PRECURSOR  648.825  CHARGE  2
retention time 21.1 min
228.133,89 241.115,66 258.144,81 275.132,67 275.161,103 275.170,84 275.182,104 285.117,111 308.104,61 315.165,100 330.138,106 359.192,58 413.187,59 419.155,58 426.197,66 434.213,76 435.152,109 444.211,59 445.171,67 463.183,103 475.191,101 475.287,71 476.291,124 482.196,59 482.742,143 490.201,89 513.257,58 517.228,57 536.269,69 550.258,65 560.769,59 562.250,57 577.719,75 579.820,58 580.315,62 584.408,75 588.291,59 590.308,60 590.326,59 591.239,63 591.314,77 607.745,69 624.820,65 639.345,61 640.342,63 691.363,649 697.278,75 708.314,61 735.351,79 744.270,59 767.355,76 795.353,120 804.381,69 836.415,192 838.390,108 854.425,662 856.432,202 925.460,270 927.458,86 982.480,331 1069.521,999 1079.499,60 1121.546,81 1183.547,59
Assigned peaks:
ion	m/z
b2	228.133
y2-NH3	258.144
y2	275.170
b3	315.165
int. NSGA	330.138
b5-NH3	426.197
y4	475.287
y9-H2O^2+	482.742
y5	590.308
y6	691.363
y7-H2O	836.415
y7	854.425
y8	925.460
y9	982.480
y10	1069.521
y11	1183.547
ID: LNSGAYTDTVQK, probability 0.99
Formula: C55H89N15O21; Monoisotopic mass: 1295.6357 Da; Share of listed intensity explained: 52%; Cleavages seen: 9 of 11; Precursor neutral mass: 1295.635 Da; Residues the ladder does not order: T9-V10, Q11-K12

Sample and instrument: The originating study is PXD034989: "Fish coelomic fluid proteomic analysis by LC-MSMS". Protease for the digest: trypsin. Data were collected on timsTOF Pro.